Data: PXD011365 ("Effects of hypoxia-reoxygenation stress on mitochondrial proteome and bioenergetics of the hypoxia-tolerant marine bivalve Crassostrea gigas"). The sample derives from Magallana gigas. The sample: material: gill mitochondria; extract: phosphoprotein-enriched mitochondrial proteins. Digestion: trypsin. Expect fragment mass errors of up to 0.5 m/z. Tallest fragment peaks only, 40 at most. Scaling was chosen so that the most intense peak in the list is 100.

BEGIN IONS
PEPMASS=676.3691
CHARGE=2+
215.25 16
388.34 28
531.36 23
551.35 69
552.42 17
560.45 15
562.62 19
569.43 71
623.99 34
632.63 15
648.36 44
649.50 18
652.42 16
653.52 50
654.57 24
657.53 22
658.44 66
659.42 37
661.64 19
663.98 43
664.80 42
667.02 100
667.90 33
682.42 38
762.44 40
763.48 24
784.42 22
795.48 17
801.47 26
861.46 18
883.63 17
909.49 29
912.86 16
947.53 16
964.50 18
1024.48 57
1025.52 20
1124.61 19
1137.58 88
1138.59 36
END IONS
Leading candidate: TLLDNIMYLQK
Match probability: 0.99
Mods: none | Elemental formula: C61H102N14O18S | Theoretical neutral mass: 1350.7217 Da | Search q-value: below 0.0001 | Measured neutral mass: 1350.724 Da
Fragment matches: {"215.25": "b2", "388.34": "y3", "551.35": "y4", "552.42": "y4 M+1", "560.45": "y9-H2O++", "569.43": "y9++", "652.42": "b6-H2O", "682.42": "y5", "784.42": "b7-NH3", "795.48": "y6", "801.47": "b7", "909.49": "y7", "947.53": "b8-NH3", "964.50": "b8", "1024.48": "y8", "1025.52": "y8 M+1", "1137.58": "y9", "1138.59": "y9 M+1"}